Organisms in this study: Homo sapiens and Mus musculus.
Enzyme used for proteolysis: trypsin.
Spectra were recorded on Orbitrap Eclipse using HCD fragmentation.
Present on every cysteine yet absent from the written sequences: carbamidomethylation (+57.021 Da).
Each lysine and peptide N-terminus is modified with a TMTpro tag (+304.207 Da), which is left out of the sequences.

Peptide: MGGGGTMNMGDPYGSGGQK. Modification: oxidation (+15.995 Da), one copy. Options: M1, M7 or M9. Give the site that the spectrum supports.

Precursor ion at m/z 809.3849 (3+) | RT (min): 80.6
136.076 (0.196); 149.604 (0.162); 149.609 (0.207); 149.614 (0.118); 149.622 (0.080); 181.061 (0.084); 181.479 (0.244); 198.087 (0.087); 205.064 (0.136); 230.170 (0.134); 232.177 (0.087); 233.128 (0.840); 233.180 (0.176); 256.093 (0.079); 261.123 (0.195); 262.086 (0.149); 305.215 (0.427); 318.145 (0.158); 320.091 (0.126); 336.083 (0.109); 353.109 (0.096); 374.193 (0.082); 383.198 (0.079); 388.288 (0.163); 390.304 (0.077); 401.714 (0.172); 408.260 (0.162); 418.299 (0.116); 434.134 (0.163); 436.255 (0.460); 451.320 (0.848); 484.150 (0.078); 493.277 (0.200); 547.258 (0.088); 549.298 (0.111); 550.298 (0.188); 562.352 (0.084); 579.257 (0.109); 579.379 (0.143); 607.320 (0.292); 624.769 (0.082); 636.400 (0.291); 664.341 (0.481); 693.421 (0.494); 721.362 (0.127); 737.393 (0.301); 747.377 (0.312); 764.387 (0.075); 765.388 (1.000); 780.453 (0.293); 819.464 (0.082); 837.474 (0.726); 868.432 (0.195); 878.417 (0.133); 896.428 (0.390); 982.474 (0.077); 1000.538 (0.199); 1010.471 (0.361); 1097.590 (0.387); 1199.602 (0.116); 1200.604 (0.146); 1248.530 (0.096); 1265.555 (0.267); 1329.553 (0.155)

The site is M9: MGGGGTMNM(+15.99)GDPYGSGGQK. It is M9, and not M7, that fits b7 at 896.428 and b8 at 1010.471. b1 at 436.255, b5 at 664.341 and b6 at 765.388: consistent with M9, not with M1.

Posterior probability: 0.99
Fragment assignments: 136.076 imm. Y; 205.064 int. M(+15.99)G; 233.128 int. PY-CO; 261.123 int. PY; 262.086 int. NM(+15.99); 305.215 whole tag; 318.145 int. PYG; 320.091 int. M(+15.99)GD; 408.260 a1; 434.134 int. NM(+15.99)GD; 436.255 b1; 451.320 y1; 493.277 b2; 549.298 y8++; 550.298 b3; 562.352 y2-NH3; 579.379 y2; 607.320 b4; 636.400 y3; 664.341 b5; 693.421 y4; 737.393 a6; 747.377 b6-H2O; 765.388 b6; 780.453 y5; 819.464 y6-H2O; 837.474 y6; 868.432 a7; 878.417 b7-H2O; 896.428 b7; 982.474 a8; 1000.538 y7; 1010.471 b8; 1097.590 y8; 1265.555 b11-CH4SO; 1329.553 b11